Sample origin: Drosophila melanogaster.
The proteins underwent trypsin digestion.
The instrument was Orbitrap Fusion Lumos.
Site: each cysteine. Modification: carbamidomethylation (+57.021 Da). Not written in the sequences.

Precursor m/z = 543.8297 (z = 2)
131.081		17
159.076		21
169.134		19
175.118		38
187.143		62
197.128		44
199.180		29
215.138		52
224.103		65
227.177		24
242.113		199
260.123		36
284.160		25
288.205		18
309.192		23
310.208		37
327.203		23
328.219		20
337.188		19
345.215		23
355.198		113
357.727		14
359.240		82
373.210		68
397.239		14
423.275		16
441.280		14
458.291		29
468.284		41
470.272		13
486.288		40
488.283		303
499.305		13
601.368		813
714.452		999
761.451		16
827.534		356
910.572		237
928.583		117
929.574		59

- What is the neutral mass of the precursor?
  Multiplying (m/z − 1.00728) by 2 gives a neutral mass of 1085.645 Da.

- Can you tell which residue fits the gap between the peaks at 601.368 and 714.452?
  Delta = 113.084; match: leucine or isoleucine (L/I) (residue mass 113.084).

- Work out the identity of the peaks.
  175.118: y1; 288.205: y2; 359.240: y3; 488.283: y4; 601.368: y5; 714.452: y6; 357.727: y6++; 827.534: y7; 928.583: y8; 159.076: b2; 260.123: b3; 373.210: b4; 486.288: b5; 470.272: y4-H2O; 910.572: y8-H2O; 499.305: y9-H2O++; 242.113: b3-H2O; 355.198: b4-H2O; 468.284: b5-H2O; 131.081: a2; 345.215: a4; 187.143: TL-CO internal; 197.128: TL-H2O internal; 199.180: LL-CO internal; 215.138: TL internal; 227.177: LL internal

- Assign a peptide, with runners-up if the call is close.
  - ASTLLIEALR | 0.99

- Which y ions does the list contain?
  y1, y2, y3, y4, y5, y6, y7 and y8.

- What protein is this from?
  AMP deaminase (AMPdeam, X2JEY5), residues 180 to 189; it is shared, with other genes numbering 1.